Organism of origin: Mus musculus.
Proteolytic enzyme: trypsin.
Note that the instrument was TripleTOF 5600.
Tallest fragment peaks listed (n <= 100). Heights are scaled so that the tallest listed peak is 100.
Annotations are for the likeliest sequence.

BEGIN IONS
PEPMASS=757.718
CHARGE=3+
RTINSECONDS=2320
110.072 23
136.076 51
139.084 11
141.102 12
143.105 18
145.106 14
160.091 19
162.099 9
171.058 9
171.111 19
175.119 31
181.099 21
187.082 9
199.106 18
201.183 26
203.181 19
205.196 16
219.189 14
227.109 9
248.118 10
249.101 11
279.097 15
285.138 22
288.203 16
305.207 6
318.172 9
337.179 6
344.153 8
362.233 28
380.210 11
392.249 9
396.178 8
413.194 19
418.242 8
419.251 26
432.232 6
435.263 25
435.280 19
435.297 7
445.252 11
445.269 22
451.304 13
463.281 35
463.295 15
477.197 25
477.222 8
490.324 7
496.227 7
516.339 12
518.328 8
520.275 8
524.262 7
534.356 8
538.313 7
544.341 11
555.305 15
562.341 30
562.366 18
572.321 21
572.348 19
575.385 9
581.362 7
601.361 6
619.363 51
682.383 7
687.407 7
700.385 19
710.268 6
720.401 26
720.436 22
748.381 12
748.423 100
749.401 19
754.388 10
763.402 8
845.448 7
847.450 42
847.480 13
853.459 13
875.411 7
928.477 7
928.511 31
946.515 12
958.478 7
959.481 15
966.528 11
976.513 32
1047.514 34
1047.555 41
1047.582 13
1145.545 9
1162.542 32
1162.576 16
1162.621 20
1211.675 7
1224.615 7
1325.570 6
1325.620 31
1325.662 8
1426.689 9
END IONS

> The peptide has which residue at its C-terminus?
It is arginine (R).

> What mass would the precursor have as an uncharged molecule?
With 1.00728 as the proton mass, (m/z − 1.00728) × 3 = 2270.132 Da.

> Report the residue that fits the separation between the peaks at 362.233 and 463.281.
The distance between the peaks is 101.048, which fits the residue mass of threonine (T), 101.048.

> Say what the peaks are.
175.119: y1 +R
288.203: y2 +L
435.263: y3 +F
572.321: y4 +H
700.385: y5 +Q
847.450: y6 +F
976.513: y7 +E
1047.555: y8 +A
524.262: y8 2+
1162.576: y9 +D
1325.620: y10 +Y
1426.689: y11 +T
362.233: b1 +(itraq8)-G
463.281: b2 +T
562.341: b3 +V
619.363: b4 +G
748.423: b5 +E
946.515: b7 +PT
1224.615: b9 +YD
418.242: y3-NH3
555.305: y4-NH3
958.478: y7-H2O
959.481: y7-NH3
1145.545: y9-NH3
445.269: b2-H2O
544.341: b3-H2O
601.361: b4-H2O
928.511: b7-H2O
435.280: a2
534.356: a3
171.111: internal PT-CO
181.099: internal PT-H2O
199.106: internal PT
279.097: internal YD
413.194: internal FQH
477.197: internal PTYD
110.072: H immonium
136.076: Y immonium

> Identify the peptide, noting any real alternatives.
(itraq8)-GTVGEPTYDAEFQHFLR
Assignment confidence: very high